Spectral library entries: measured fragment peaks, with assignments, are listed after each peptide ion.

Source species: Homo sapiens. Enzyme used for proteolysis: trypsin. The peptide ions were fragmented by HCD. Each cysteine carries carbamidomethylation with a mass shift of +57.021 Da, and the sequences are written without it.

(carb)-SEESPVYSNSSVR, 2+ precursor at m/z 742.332
BEGIN PEAKS
113.035;9%
131.045;5% (b1)
143.118;5%
169.133;9% (int(PV-CO))
171.113;7%
175.119;14% (y1)
189.087;5% (int(ES-CO))
197.129;9% (int(PV))
199.071;11% (int(ES-H2O))
199.180;5%
217.082;23% (int(ES))
227.175;6%
242.077;23% (b2-H2O)
255.145;22%
259.092;9% (int(EE))
260.087;11% (b2)
272.170;9%
299.062;7%
324.101;5%
328.114;8% (int(EES-H2O))
341.182;5%
346.125;26% (int(EES))
371.237;6%
385.256;4%
389.130;32% (b3)
412.754;8%
415.146;5%
433.156;13%
436.256;6%
454.272;7%
458.152;6% (b4-H2O)
472.285;14%
476.162;16% (b4)
504.759;33% (y9++)
548.274;10% (y10++)
555.205;5% (b5-H2O)
562.292;8% (y5)
571.357;5%
614.287;5%
649.328;27% (y6)
672.404;9%
683.837;6%
692.353;23%
698.362;5%
699.418;7%
724.345;5%
725.436;12%
726.414;4%
731.651;5%
732.831;6%
733.326;7% (parent-H2O++)
791.384;6%
811.390;4%
812.388;45% (y7)
842.513;16%
904.463;7%
911.457;10% (y8)
988.918;8%
1008.509;100% (y9)
1013.404;6%
1095.542;30% (y10)
1224.581;5% (y11)
1382.574;6%
1383.565;6%
END PEAKS
Chance of being right: 90%